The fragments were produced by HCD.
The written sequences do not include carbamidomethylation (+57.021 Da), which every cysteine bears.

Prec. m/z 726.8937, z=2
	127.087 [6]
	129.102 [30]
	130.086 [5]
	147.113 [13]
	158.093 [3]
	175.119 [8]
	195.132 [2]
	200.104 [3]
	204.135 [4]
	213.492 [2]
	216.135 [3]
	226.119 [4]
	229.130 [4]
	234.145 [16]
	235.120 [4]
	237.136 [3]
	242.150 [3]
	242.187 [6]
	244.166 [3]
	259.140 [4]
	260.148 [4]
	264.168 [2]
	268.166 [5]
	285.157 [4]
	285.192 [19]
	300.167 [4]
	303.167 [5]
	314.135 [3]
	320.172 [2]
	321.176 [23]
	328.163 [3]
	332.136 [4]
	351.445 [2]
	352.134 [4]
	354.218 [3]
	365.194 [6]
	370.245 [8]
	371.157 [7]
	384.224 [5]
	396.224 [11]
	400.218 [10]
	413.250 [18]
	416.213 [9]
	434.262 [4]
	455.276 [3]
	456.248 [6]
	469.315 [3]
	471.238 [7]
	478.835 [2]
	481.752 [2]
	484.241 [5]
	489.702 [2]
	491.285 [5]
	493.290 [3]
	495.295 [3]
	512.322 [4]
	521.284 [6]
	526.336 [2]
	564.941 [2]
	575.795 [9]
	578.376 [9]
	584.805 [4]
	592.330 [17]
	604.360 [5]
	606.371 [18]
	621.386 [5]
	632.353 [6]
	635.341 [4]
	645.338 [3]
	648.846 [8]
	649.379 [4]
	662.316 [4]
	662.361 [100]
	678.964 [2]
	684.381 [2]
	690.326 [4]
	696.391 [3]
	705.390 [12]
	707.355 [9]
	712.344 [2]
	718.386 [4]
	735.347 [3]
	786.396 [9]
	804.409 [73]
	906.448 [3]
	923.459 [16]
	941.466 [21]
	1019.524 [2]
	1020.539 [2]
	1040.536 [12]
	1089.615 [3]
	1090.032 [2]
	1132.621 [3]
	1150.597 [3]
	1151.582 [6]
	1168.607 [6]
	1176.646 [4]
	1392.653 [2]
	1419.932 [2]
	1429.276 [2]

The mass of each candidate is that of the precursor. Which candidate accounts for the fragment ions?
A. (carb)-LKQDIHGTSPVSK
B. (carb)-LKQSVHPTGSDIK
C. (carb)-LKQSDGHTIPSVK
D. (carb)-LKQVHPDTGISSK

Answer: D

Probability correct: 99%
Fragment assignments: 147.113 = y_1, 234.145 = y_2, 321.176 = y_3, 434.262 = y_4, 491.285 = y_5, 592.330 = y_6, 707.355 = y_7, 804.409 = y_8, 941.466 = y_9, 471.238 = y_9(2+), 1040.536 = y_10, 1168.607 = y_11, 584.805 = y_11(2+), 648.846 = y_12(2+), 285.192 = b_2, 413.250 = b_3, 512.322 = b_4, 649.379 = b_5, 481.752 = b_8(2+), 1019.524 = b_9, 1132.621 = b_10, 130.086 = y_1-NH3, 216.135 = y_2-H2O, 303.167 = y_3-H2O, 690.326 = y_7-NH3, 786.396 = y_8-H2O, 923.459 = y_9-H2O, 1150.597 = y_11-H2O, 1151.582 = y_11-NH3, 575.795 = y_11-H2O(2+), 268.166 = b_2-NH3, 396.224 = b_3-NH3, 495.295 = b_4-NH3, 632.353 = b_5-NH3, 129.102 = a_1, 621.386 = a_5, 718.386 = prec-NH3(2+), 235.120 = internal HP, 237.136 = internal VH, 314.135 = internal PDT, 365.194 = internal QVH, 371.157 = internal PDTG, 484.241 = internal PDTGI, 493.290 = internal KQVH